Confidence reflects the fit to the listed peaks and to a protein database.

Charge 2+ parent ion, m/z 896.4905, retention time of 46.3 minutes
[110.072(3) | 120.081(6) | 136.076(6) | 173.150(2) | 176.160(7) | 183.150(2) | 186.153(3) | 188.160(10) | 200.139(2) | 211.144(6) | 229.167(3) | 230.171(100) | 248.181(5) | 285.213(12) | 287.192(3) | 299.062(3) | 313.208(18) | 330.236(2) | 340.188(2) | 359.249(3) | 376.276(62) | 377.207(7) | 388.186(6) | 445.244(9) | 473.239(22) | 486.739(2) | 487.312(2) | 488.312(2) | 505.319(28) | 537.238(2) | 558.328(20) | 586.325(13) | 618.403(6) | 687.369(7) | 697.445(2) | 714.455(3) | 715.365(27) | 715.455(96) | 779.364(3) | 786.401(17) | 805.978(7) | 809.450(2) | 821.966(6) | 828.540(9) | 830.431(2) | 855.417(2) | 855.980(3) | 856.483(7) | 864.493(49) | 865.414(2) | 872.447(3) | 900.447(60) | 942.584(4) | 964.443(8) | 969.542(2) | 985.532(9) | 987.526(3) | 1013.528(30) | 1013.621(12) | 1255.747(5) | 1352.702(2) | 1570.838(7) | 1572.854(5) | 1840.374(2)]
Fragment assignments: intact tag at 230.171; internal PLE at 340.188; y1-NH3 at 359.249; y1 at 376.276; b1 at 377.207; b2-CH4SO at 473.239; y2-H2O at 487.312; y2 at 505.319; b2 at 537.238; b3-CH4SO at 586.325; y3 at 618.403; y4-H2O at 697.445; b4-CH4SO at 715.365; y4 at 715.455; b4 at 779.364; b5-CH4SO at 786.401; y5 at 828.540; precursor-CH4SO++ at 864.493; b6-CH4SO at 900.447; y6 at 942.584; b6 at 964.443; b7-CH4SO at 1013.528; y7 at 1013.621; y9 at 1255.747; b10-CH4SO at 1352.702
Putative IDs: {"(tmt)-M(ox)C(cam)LEANIPLEK(tmt)": "99%"}
Modified residues: a TMT 6/10/11-plex tag on the N-terminus, oxidation on M1, carbamidomethylation on C2 and a TMT 6/10/11-plex tag on K11 | Calculated monoisotopic mass: 1790.9676 Da | Mass error: -0.7 ppm | Share of listed intensity explained: 74% | Bonds covered: 9 of 10 | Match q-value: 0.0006 | Protein match: CGG triplet repeat-binding protein 1 (Cggbp1, Q8BHG9) | Residues: 110-120 | Organism: Mus musculus | Order taken from the database: L3-E4

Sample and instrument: In terms of species, the sample is from Mus musculus. Digestion was done with trypsin. Which instrument and fragmentation? Q Exactive and HCD.